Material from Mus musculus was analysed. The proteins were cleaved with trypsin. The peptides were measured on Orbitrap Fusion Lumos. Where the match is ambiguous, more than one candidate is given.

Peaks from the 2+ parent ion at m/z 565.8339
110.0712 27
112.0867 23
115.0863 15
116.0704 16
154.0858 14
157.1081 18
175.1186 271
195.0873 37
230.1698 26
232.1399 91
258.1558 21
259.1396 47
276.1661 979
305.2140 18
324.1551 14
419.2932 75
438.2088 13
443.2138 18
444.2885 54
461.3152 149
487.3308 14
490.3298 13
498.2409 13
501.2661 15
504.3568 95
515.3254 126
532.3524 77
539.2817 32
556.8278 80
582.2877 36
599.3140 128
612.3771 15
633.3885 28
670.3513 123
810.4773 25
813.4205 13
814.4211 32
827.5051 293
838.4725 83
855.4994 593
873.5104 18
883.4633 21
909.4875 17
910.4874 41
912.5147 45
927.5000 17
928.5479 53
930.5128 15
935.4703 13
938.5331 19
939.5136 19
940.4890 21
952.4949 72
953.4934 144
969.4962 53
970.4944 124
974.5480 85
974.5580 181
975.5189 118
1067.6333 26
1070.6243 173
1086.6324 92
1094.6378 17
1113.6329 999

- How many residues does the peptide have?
  Number of residues: 7.

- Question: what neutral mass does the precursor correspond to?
  First m/z − 1.00728, then × 2: 1129.653 Da.

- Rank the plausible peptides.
  (tmtpro)-RAPPETR - highly likely

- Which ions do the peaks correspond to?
  R-NH3 immonium 112.0867 | y1-H2O+ 157.1081 | y1+ 175.1186 | y2-H2O+ 258.1558 | y2-NH3+ 259.1396 | y2+ 276.1661 | whole tag 305.2140 | int(PPE) 324.1551 | b1+ 461.3152 | a2+ 504.3568 | b2-NH3+ 515.3254 | b2+ 532.3524 | parent-H2O++ 556.8278 | y5-NH3+ 582.2877 | y5+ 599.3140 | b3-NH3+ 612.3771 | y6+ 670.3513 | a5+ 827.5051 | b5-NH3+ 838.4725 | b5+ 855.4994 | b6-H2O+ 938.5331 | b6-NH3+ 939.5136